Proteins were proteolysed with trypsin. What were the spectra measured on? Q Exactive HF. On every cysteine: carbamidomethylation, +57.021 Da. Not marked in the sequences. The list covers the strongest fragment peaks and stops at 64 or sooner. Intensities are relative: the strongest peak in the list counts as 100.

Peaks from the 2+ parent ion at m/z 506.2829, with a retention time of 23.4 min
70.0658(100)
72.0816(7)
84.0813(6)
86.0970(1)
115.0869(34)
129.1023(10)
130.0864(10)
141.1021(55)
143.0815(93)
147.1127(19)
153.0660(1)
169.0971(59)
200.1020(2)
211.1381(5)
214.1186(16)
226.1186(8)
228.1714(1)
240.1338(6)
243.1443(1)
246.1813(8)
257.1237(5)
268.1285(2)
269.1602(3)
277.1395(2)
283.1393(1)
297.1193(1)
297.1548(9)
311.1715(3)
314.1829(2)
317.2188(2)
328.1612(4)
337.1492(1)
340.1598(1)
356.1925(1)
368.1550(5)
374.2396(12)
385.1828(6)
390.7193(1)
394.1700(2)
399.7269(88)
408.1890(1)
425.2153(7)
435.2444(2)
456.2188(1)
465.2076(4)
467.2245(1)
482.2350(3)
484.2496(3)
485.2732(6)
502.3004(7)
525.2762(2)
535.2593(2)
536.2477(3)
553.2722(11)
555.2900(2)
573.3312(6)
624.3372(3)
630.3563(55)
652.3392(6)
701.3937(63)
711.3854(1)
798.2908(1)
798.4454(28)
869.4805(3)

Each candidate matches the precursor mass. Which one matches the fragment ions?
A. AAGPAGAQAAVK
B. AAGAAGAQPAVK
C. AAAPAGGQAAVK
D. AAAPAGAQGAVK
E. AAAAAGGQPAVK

Answer: D

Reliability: 0.99
Identified fragments: [(70.0658, "imm. P"), (143.0815, "b2"), (399.7269, "y9++"), (701.3937, "y8"), (169.0971, "internal AP"), (630.3563, "y7"), (141.1021, "internal AP-CO"), (115.0869, "a2"), (798.4454, "y9"), (147.1127, "y1"), (214.1186, "b3"), (374.2396, "y4"), (129.1023, "y1-H2O"), (130.0864, "y1-NH3"), (297.1548, "internal APAG"), (226.1186, "internal PAG"), (246.1813, "y2"), (425.2153, "internal PAGAQ"), (72.0816, "imm. V"), (502.3004, "y5"), (240.1338, "internal AAP"), (573.3312, "y6"), (84.0813, "imm. K-NH3"), (485.2732, "y5-NH3"), (257.1237, "internal GAQ"), (328.1612, "internal AGAQ"), (482.2350, "internal PAGAQG"), (311.1715, "b4"), (869.4805, "y10"), (317.2188, "y3"), (435.2444, "y10++"), (200.1020, "internal AQ"), (356.1925, "internal QGAV"), (228.1714, "y2-H2O")]